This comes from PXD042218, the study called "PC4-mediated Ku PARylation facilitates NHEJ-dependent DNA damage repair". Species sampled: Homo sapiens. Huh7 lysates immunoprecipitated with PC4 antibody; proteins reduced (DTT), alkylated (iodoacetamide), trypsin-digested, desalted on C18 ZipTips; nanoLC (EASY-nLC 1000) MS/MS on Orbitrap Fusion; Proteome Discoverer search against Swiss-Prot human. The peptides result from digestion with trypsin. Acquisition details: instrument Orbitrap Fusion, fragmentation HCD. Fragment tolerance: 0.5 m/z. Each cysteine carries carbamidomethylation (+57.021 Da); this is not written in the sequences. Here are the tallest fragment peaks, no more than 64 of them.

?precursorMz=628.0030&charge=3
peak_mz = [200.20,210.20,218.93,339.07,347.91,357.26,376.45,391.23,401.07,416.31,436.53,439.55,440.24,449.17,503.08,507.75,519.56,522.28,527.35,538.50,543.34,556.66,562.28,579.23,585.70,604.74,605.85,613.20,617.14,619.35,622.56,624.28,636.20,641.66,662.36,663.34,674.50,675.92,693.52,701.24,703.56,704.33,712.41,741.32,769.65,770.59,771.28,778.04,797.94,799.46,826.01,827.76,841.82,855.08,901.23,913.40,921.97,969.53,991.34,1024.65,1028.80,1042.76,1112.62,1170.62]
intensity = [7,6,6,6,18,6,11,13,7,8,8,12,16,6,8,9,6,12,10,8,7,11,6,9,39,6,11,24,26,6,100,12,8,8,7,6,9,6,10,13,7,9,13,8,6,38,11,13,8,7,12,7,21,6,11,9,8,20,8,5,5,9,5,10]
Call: RPSVGSQSNQAGQGKRPK (secure)
Error: -3.0 ppm
Explained intensity: 20%
Bond coverage: 6 of 17
From protein: Histone lysine demethylase PHF8 (PHF8, Q9UPP1)
Location: 1019-1036
Stretches of unproven order: R1-V4, S6-Q7, Q10-A11, G12-K18
Peaks accounted for: 391.23: y(11)+++ or b(8)-H2O++; 440.24: b(4); 556.66: b(11)++; 693.52: y(13)++; 712.41: b(7); 770.59: y(7); 799.46: b(8); 913.40: b(9); 969.53: y(9); 1112.62: b(11); 1170.62: y(11)